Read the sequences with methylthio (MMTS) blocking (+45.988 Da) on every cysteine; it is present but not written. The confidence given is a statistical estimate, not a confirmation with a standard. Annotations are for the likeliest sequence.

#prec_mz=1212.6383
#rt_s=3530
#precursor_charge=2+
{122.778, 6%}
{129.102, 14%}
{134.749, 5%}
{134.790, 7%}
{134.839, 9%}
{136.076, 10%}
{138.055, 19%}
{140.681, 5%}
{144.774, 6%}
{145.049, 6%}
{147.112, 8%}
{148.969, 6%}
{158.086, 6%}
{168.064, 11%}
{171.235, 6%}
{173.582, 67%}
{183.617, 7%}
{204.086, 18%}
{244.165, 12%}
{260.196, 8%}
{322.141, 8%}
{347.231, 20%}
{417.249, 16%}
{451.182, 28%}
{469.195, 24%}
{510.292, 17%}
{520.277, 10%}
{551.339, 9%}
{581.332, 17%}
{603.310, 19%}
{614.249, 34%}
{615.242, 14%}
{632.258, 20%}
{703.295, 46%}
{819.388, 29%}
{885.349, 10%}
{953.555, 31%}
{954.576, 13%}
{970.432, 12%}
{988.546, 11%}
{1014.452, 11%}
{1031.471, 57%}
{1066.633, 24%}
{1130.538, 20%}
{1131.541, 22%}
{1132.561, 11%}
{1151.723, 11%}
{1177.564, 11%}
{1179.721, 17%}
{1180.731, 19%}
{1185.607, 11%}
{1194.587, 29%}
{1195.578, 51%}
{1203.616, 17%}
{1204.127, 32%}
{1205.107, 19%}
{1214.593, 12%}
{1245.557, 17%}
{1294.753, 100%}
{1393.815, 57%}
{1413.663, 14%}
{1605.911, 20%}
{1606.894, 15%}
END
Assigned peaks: y_1 = 147.112, y_4 = 417.249, y_6 = 603.310, y_8 = 819.388, y_10 = 1031.471, y_11 = 1130.538, y_12 = 1245.557, b_10 = 953.555, b_11 = 1066.633, b_12 = 1179.721, b_13 = 1294.753, b_14 = 1393.815, b_16 = 1605.911, y_1-H2O = 129.102, y_10-NH3 = 1014.452, a_12 = 1151.723, p-H2O^2 = 1203.616, p-NH3^2 = 1204.127, y_11 13C = 1131.541, b_12 13C = 1180.731
Proposed peptide: RLVGQGATAVLLDVPDSEGEAQAK
Conf.: fairly high
PTMs: none
Elemental formula: C103H174N30O37
Calculated monoisotopic mass: 2423.2656 Da
Mass error: -1.5 ppm
Matched intensity: 44%
Bonds covered: 9 of 23
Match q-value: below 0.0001
Stretches of unproven order: R1-V10, P15-D16, S17-E18, G19-E20, A21-A23

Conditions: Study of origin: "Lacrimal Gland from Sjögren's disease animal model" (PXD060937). The origin of the sample is Mus musculus. Recorded for this sample: material: lacrimal gland; strain: NOR/LtJ (NOD-derived); health: Sjögren's disease model (dry eye); time: 38 weeks of age; extract: urea lysate, S-Trap tryptic digest. Proteolysis was carried out with trypsin. Instrument and fragmentation method: Orbitrap Fusion ETD, HCD.